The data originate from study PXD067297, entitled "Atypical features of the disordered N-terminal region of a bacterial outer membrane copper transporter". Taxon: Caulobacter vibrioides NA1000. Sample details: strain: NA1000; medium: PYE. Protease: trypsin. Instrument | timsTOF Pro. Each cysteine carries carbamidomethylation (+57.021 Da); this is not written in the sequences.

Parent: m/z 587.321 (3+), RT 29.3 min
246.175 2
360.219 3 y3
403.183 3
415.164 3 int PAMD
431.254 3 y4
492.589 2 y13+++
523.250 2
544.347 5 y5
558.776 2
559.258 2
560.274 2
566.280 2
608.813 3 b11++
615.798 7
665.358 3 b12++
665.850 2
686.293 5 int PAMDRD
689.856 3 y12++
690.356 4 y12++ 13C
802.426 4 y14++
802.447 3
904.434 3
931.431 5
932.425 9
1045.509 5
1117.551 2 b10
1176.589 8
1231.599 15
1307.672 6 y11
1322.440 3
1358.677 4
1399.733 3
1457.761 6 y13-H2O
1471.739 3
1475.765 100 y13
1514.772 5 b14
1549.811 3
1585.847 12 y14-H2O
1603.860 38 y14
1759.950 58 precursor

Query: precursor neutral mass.
The neutral mass is 1758.941 Da, from (m/z − 1.00728) × 3.

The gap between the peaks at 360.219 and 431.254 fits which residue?
gap=71.035; residue=alanine (A); residue mass=71.037

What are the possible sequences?
  GVKPAMDRDFVIANVK - 99%